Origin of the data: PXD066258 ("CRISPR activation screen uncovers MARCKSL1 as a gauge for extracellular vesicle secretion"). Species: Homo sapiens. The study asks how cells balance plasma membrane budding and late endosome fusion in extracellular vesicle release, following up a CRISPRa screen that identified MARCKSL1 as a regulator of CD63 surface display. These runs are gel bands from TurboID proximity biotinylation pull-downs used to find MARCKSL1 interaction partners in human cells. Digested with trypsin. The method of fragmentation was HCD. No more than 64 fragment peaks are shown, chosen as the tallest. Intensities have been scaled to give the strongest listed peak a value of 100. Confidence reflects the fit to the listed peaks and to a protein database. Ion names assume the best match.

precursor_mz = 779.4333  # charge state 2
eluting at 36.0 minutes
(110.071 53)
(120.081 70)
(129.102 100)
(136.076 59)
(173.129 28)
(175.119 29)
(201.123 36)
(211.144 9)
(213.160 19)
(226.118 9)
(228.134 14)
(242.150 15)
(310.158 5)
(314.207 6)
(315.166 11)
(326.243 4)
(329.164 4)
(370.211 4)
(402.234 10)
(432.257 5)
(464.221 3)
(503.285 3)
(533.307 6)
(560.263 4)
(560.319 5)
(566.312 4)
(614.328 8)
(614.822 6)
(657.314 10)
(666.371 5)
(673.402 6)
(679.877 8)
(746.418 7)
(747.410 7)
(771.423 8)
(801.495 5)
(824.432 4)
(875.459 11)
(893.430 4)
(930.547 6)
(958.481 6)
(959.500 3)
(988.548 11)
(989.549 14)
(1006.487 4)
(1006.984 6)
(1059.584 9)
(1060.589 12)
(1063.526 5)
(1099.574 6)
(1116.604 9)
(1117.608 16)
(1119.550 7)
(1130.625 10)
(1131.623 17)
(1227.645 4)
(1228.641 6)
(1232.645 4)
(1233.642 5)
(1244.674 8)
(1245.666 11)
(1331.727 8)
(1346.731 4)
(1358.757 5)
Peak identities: y1 +R at 175.12; y3 +KE at 432.26; y4 +T at 533.31; y6 +NV at 746.42; y7 +E at 875.46; y8 +L at 988.55; y9 +Q at 1116.60; y10 +Q at 1244.67; b2 +SL at 201.12; b3 +L at 314.21; y9-NH3 at 1099.57; y10-NH3 at 1227.65; y10-NH3^2+ at 614.33; a2 at 173.13; internal NVT at 315.17; internal LQQ at 370.21; y10-NH3 isotope at 1228.64
First choice: SLLQQLENVTKER - almost certain, 99%
Mods: none
Molecular formula: C66H116N20O23
Error: -0.1 ppm
Intensity explained: 24%
Backbone bonds with an ion: 9 of 12
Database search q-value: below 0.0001
From protein: E3 ubiquitin-protein ligase TRIM33 (TRIM33, Q9UPN9)
Residues: 379-391
Measured neutral mass: 1556.852 Da